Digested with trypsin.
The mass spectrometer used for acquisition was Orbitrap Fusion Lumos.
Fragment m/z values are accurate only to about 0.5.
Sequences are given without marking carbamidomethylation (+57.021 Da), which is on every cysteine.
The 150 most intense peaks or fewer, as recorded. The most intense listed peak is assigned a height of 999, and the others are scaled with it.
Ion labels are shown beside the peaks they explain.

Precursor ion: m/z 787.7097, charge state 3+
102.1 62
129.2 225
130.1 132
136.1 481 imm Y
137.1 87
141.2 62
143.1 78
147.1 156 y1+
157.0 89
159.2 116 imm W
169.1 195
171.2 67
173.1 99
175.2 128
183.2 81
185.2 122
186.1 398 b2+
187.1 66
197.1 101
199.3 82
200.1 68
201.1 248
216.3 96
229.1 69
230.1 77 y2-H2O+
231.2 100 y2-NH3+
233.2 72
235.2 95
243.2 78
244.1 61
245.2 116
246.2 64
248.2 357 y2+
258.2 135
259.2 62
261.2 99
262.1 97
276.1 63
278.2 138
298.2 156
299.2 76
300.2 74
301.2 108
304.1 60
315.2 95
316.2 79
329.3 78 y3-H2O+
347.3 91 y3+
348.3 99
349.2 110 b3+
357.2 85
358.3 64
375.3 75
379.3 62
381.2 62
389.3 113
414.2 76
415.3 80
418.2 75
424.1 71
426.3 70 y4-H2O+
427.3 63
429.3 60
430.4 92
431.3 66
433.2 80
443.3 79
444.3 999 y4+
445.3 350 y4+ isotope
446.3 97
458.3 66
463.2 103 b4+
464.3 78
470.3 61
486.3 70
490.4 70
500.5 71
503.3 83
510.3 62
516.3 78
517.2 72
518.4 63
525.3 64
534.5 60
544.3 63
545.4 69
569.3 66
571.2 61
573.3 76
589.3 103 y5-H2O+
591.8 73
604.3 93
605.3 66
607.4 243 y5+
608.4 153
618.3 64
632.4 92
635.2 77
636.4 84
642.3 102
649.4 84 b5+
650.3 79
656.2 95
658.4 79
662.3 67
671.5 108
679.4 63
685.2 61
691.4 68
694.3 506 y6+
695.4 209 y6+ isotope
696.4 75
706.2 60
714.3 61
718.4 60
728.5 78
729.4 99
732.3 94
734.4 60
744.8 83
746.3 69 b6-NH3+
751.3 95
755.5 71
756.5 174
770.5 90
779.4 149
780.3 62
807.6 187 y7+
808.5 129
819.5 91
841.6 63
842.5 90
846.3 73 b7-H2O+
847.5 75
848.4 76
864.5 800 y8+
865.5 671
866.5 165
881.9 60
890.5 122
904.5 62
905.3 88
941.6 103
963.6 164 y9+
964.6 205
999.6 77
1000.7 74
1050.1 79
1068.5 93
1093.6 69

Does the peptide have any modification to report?
No, there is none to report.

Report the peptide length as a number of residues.
A total of 22 residues.

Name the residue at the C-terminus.
Lysine (K)

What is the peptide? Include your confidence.
GQYNWNTGYGGAEVGLSYPVTK
ID confidence: firm

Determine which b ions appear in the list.
b2, b3, b4 and b5.